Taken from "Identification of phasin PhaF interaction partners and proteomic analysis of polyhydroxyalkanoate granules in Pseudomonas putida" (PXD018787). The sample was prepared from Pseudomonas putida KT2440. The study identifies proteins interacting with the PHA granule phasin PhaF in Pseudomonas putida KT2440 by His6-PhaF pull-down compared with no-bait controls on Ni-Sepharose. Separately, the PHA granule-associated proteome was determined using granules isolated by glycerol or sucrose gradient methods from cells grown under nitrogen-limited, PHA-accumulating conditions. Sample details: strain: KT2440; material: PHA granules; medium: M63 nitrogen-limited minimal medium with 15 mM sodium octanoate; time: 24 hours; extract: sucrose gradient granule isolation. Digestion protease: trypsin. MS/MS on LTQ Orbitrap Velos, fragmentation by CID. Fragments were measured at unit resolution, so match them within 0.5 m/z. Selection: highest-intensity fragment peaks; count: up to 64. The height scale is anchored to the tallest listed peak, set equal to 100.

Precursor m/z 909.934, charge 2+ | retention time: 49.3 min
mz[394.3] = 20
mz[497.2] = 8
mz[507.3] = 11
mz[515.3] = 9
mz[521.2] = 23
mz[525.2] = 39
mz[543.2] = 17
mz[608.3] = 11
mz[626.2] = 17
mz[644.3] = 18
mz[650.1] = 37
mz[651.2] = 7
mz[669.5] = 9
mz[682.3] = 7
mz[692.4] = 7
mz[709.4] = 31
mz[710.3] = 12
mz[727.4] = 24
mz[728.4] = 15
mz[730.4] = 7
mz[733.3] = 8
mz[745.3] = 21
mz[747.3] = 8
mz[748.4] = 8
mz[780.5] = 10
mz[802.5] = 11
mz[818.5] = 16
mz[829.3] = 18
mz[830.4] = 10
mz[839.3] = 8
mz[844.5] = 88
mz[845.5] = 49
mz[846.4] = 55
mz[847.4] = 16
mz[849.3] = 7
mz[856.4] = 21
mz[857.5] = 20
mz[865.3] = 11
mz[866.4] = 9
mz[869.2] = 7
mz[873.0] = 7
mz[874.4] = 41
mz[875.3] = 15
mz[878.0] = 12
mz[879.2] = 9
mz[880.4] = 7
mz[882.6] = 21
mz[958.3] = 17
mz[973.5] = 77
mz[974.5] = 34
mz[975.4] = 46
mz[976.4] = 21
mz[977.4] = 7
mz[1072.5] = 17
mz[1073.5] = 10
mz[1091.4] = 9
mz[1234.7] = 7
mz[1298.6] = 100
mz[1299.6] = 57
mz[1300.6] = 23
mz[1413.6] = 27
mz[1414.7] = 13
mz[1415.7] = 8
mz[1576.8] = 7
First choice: NGAYDPEVEPLLM(+15.99)AQR
Reliability: 0.99
Competing matches: none in contention
Calculated monoisotopic mass: 1817.8618 Da | Backbone bonds with an ion: 6 of 15 | Protein match: Transferase (PP_3134, Q88I67) | Precursor neutral mass: 1817.853 Da | Stretches of unproven order: N1-A3, P6-V8, L11-R16
Identified fragments: 521.2 (b5 or y4), 650.1 (y11^2), 730.4 (y6-NH3), 829.3 (b8-NH3), 830.4 (b8-NH3 isotope), 844.5 (y7), 845.5 (y7 isotope), 846.4 (b8), 847.4 (b8 isotope), 958.3 (b9-NH3), 973.5 (y8), 974.5 (y8 isotope), 975.4 (b9), 976.4 (b9 isotope), 1072.5 (b10), 1073.5 (b10 isotope), 1298.6 (y11), 1299.6 (y11 isotope), 1413.6 (y12), 1414.7 (y12 isotope), 1576.8 (y13)